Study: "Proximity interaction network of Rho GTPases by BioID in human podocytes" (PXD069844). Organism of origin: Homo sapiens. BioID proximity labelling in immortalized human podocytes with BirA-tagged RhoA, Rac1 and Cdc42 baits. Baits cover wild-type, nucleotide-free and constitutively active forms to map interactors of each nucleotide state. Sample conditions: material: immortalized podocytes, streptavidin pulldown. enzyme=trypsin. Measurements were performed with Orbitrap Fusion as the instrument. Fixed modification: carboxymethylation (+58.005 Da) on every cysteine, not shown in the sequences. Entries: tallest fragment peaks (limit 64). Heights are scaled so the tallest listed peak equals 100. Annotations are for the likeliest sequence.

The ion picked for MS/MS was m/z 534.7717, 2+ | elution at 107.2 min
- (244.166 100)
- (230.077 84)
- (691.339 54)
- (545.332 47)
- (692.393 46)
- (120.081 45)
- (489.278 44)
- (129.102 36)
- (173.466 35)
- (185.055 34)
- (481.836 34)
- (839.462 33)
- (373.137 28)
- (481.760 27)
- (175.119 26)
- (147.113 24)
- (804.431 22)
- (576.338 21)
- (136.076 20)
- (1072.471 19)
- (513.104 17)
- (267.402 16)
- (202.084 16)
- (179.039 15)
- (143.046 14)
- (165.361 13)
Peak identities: [(120.081, "F immonium"), (129.102, "y1-H2O"), (147.113, "y1"), (202.084, "a2"), (230.077, "b2"), (244.166, "y2"), (545.332, "y5"), (692.393, "y6"), (839.462, "y7")]
Likeliest peptide: DNFFSLTPK, firm, 99%
Modifications: none; Matched intensity: 49%; Bonds covered: 5 of 8; Precursor neutral mass: 1067.529 Da